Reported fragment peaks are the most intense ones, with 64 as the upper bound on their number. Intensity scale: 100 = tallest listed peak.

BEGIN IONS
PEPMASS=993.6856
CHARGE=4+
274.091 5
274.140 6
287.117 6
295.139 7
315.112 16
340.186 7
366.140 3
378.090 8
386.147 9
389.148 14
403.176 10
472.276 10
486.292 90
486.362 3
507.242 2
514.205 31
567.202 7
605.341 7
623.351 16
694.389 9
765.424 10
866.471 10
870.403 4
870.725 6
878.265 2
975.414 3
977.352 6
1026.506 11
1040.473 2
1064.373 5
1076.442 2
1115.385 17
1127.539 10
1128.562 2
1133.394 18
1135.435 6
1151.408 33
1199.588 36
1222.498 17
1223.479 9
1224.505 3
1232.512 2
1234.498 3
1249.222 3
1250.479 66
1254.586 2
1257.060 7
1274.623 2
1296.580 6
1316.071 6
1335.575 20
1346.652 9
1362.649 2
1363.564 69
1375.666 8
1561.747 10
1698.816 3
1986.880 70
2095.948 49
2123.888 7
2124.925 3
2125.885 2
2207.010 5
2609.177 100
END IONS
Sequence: DLC[+57.0215]GC[+57.0215]YSVSSVLPGC[+57.0215]AQPWNHGETFTC[+57.0215]TAAHPELK and a sodium ion in place of a proton (+21.982 Da), position not fixed by the fragments - fairly high
Annotation: 274.140 [int(SVS)]; 315.112 [int(PGC[+57.0215])]; 340.186 [int(PEL)]; 378.090 [int(C[+57.0215]GC[+57.0215])]; 386.147 [int(PGC[+57.0215]A)]; 486.292 [y4]; 514.205 [int(PGC[+57.0215]AQ)]; 605.341 [y5-H2O]; 623.351 [y5]; 694.389 [y6]; 765.424 [y7]; 866.471 [y8]; 870.403 [y23+++]; 878.265 [b7]; 977.352 [b8]; 1026.506 [y9]; 1064.373 [b9]; 1127.539 [y10]; 1133.394 [b10-H2O]; 1151.408 [b10]; 1234.498 [b22++]; 1250.479 [b11]; 1274.623 [y11]; 1296.580 [y23-NH3++]; 1335.575 [a12]; 1363.564 [b12]; 1375.666 [y12]; 1561.747 [y14]; 1698.816 [y15]; 2095.948 [y18]; 2207.010 [y19-NH3]; 2609.177 [y23]

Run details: This sample is of Homo sapiens origin. Conditions of this sample: material: cerebrospinal fluid. The protease here was trypsin. Which instrument? Q Exactive. Fragment peaks have been charge-reduced to 1+ wherever their charge could be determined.